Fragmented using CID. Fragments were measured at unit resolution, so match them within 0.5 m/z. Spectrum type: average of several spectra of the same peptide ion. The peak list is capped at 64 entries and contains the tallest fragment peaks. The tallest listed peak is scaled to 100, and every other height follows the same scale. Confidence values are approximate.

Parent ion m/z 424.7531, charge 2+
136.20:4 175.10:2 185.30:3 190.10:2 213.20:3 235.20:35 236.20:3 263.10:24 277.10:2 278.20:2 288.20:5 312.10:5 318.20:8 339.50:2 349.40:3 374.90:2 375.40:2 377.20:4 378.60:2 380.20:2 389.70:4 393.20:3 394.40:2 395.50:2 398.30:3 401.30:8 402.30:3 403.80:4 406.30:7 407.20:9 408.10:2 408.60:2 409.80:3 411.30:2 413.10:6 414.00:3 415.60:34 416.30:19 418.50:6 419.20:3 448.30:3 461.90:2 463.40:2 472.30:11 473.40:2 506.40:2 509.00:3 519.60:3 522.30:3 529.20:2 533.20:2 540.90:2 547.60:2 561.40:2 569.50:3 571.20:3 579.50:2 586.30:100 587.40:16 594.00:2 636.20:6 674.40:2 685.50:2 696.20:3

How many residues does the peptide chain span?
7 residues in total.

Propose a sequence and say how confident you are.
{"YVNALLR": "99%"}

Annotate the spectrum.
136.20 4 unassigned
175.10 2 y1
185.30 3 unassigned
190.10 2 unassigned
213.20 3 unassigned
235.20 35 a2
236.20 3 unassigned
263.10 24 b2
277.10 2 unassigned
278.20 2 unassigned
288.20 5 y2
312.10 5 unassigned
318.20 8 unassigned
339.50 2 unassigned
349.40 3 unassigned
374.90 2 unassigned
375.40 2 unassigned
377.20 4 b3
378.60 2 unassigned
380.20 2 unassigned
389.70 4 unassigned
393.20 3 unassigned
394.40 2 unassigned
395.50 2 unassigned
398.30 3 unassigned
401.30 8 y3
402.30 3 y3 M+1
403.80 4 unassigned
406.30 7 unassigned
407.20 9 unassigned
408.10 2 unassigned
408.60 2 unassigned
409.80 3 unassigned
411.30 2 unassigned
413.10 6 unassigned
414.00 3 unassigned
415.60 34 parent-H2O(2+)
416.30 19 unassigned
418.50 6 unassigned
419.20 3 unassigned
448.30 3 b4
461.90 2 unassigned
463.40 2 unassigned
472.30 11 y4
473.40 2 y4 M+1
506.40 2 unassigned
509.00 3 unassigned
519.60 3 unassigned
522.30 3 unassigned
529.20 2 unassigned
533.20 2 unassigned
540.90 2 unassigned
547.60 2 unassigned
561.40 2 unassigned
569.50 3 unassigned
571.20 3 unassigned
579.50 2 unassigned
586.30 100 y5
587.40 16 y5 M+1
594.00 2 unassigned
636.20 6 unassigned
674.40 2 b6
685.50 2 y6
696.20 3 unassigned

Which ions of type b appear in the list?
b2, b3, b4 and b6.

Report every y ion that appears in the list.
y1, y2, y3, y4, y5 and y6.